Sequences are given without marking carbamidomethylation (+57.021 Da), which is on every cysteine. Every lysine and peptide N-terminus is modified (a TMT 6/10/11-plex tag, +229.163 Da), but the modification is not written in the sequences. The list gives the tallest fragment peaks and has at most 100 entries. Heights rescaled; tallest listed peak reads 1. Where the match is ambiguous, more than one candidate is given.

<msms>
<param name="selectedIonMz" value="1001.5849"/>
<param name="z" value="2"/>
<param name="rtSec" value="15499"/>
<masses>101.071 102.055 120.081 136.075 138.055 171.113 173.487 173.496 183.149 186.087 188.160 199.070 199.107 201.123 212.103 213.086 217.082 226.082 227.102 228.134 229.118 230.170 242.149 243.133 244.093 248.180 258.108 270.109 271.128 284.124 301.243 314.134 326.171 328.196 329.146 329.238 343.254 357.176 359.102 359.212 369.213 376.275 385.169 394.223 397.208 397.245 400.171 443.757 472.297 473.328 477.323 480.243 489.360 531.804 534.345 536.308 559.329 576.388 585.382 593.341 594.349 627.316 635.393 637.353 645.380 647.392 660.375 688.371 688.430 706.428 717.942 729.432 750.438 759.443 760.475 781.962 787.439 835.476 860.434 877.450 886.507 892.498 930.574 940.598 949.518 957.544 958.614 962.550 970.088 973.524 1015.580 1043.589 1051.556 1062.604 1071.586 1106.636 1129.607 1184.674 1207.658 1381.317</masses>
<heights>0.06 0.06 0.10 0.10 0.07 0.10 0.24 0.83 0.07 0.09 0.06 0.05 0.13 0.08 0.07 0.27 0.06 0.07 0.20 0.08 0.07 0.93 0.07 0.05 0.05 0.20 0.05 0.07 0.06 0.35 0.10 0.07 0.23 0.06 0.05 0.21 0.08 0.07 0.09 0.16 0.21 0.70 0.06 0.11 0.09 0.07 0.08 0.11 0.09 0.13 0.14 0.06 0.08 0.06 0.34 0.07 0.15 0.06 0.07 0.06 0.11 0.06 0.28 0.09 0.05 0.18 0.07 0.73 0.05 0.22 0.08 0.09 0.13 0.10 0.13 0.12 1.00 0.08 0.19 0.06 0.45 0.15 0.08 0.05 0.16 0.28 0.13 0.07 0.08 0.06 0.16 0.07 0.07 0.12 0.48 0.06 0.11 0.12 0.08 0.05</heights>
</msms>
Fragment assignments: 376.275: y1; 647.392: y4; 760.475: y5; 930.574: y7; 359.212: b1; 472.297: b2; 585.382: b3; 860.434: b5; 973.524: b6; 1129.607: b8; 102.055: imm. E; 230.170: tag ion
Peptide call: ELLCDLVGILPSSK, fairly high, 90%
Elemental formula: C84[13C]8H158N18[15N]2O26S
Calculated mass: 2001.1586 Da
Bond coverage: 10 of 13
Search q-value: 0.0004
Neutral mass: 2001.155 Da
Residues whose order the peaks leave open: C4-D5, P11-S13
Likely co-fragmented peptide: VTEEVVANIPEGLTPDLVQEACESELNEATGTK [z=4] - 477.323: y2; 534.345: y3; 559.329: b3; 635.393: y4; 688.371: b4; 706.428: y5; 787.439: b5; 835.476: y6; 886.507: b6; 949.518: y7; 957.544: b7; 1062.604: y8; 1071.586: b8; 1184.674: b9

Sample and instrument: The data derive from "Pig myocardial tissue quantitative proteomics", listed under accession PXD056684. In terms of species, the sample is from Sus scrofa domesticus. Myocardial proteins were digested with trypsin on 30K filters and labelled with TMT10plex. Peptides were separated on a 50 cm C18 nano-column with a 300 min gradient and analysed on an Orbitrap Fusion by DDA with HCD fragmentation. The sample: strain: Large White; material: myocardial tissue. enzyme=trypsin. Instrument used: Orbitrap Fusion. Fragmentation used: HCD.